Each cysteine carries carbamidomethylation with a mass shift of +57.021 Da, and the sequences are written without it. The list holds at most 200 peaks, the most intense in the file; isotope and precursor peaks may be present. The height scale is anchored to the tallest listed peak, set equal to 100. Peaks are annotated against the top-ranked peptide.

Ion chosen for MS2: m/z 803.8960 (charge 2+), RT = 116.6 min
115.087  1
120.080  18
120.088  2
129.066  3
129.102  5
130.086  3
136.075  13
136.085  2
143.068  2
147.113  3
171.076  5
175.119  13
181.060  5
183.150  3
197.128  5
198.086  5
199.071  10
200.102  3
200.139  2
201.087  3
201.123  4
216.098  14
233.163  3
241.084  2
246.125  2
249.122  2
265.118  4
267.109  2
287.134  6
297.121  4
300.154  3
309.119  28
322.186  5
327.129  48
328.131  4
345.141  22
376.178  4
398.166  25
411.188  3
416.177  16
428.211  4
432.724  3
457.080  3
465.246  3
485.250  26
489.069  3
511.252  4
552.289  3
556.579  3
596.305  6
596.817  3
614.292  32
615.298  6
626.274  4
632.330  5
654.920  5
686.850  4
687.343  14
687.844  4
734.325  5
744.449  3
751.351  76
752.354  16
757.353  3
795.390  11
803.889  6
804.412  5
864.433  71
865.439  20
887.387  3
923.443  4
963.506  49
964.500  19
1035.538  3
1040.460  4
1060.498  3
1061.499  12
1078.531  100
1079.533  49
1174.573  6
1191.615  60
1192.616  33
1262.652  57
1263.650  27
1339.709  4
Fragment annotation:
y1+ +R: 175.12
y2+ +F: 322.19
y3+ +Y: 485.25
y4+ +E: 614.29
y5+ +H: 751.35
y6+ +L: 864.43
y6++: 432.72
y7+ +V: 963.51
y8+ +D: 1078.53
y9+ +L: 1191.62
y9++: 596.31
y10+ +A: 1262.65
b3+ +ESQ: 345.14
b4+ +A: 416.18
y5-NH3+: 734.33
y8-NH3+: 1061.50
y11-H2O++: 686.85
y11-NH3++: 687.34
b2-H2O+: 199.07
b3-H2O+: 327.13
b4-H2O+: 398.17
b5-H2O+: 511.25
b6-H2O+: 626.27
internal-SQ-H2O: 198.09
internal-QA: 200.10
internal-SQ: 216.10
internal-HE: 267.11
internal-SQA: 287.13
internal-ALD: 300.15
internal-QALD: 428.21
internal-DVLH: 465.25
Imm-F: 120.08
Imm-Y: 136.08
b3-H2O+ M+1: 328.13
y4+ M+1: 615.30
y11-NH3++ M+1: 687.84
y5+ M+1: 752.35
y6+ M+1: 865.44
y8+ M+1: 1079.53
y9+ M+1: 1192.62
y10+ M+1: 1263.65
Likeliest peptide: ESQALDVLHEYFR - firm, 99%
Formula: C72H107N19O23; Monoisotopic mass: 1605.7787 Da; Intensity explained: 82%; Bonds covered: 10 of 12; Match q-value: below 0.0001; Protein: 40S ribosomal protein S12 (MEDL_8657, A0A8S3QDN3); Measured neutral mass: 1605.777 Da; Order not shown by the fragments: E1-Q3

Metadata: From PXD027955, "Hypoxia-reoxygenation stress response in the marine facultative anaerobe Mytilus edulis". The sample comes from Mytilus edulis. Sample details: material: digestive gland mitochondria; extract: phosphoprotein enrichment; treatment: hypoxia-reoxygenation (10 min anoxia, 15 min reoxygenation). Digestion enzyme: trypsin. Note that the instrument was Q Exactive.